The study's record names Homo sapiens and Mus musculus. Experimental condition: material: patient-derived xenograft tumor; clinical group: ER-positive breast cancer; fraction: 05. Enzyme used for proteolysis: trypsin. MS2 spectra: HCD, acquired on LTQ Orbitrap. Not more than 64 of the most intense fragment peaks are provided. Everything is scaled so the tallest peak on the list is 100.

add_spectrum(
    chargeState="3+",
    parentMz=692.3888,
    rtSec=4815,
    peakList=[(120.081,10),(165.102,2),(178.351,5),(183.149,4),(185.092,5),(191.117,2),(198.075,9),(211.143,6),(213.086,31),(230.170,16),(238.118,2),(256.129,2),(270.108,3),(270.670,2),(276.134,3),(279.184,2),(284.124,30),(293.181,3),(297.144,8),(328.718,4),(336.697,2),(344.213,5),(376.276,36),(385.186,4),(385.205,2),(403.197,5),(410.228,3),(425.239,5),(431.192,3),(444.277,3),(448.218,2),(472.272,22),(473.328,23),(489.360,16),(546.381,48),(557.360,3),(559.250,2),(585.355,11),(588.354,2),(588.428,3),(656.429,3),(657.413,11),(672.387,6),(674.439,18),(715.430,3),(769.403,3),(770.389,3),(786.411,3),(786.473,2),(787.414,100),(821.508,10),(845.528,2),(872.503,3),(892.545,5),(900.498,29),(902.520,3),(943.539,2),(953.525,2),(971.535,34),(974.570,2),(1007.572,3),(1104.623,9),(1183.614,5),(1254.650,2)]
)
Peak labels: 376.276 y1, 489.360 y2, 546.381 y3, 674.439 y4, 821.508 y5, 892.545 y6, 1007.572 y7, 1104.623 y8, 344.213 b1, 472.272 b2, 585.355 b3, 672.387 b4, 787.414 b5, 900.498 b6, 971.535 b7, 1183.614 b9, 1254.650 b10, 656.429 y4-H2O, 657.413 y4-NH3, 769.403 b5-H2O, 770.389 b5-NH3, 953.525 b7-H2O, 444.277 a2, 557.360 a3, 872.503 a6, 943.539 a7, 185.092 PD-CO internal, 213.086 PD internal, 276.134 FQ internal, 284.124 APD internal, 431.192 PDAF internal, 559.250 PDAFQ internal, 120.081 immonium F, 230.170 cleaved tag
Proposed sequence: [+229.1629]-NQISDIAPDAFQGLK[+229.1629]
Chance of being right: 0.99
Also possible: none found
Formula: C87[13C]8H153N21[15N]2O28; Precursor mass error: -0.9 ppm; Bond coverage: 14 of 14; Observed mass: 2074.145 Da; Residues the ladder does not order: none